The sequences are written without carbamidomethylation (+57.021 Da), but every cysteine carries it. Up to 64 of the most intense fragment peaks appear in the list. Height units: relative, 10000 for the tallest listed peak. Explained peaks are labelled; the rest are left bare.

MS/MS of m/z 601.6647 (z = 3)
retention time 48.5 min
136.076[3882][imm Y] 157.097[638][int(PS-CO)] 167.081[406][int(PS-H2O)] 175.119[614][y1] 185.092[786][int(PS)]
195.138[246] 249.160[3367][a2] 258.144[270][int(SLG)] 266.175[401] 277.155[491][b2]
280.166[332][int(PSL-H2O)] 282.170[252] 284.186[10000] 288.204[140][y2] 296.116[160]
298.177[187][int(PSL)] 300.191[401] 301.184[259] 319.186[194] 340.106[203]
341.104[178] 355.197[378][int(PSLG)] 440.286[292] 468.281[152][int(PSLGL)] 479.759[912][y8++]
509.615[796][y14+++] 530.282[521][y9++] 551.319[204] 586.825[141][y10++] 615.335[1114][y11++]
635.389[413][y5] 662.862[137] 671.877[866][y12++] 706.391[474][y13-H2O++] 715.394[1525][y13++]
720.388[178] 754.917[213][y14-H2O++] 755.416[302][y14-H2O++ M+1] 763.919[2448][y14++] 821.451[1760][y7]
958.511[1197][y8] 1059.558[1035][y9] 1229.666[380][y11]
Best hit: IYPSLGLTHGETFVLR (prob. 99%)
Formula: C84H131N21O23 | Precursor mass error: -0.2 ppm | Intensity explained: 66% | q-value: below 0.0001 | From protein: Uncharacterized protein (MXAN_6751, Q1CXK5) | Location: 91-106 | Species: Myxococcus xanthus | Observed mass: 1801.972 Da

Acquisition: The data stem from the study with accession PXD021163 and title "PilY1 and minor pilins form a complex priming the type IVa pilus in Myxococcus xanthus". Biological source: Myxococcus xanthus DK 1622. The sample: strain: DK1622 derivative. For digestion, trypsin was used. MS instrument: Q Exactive.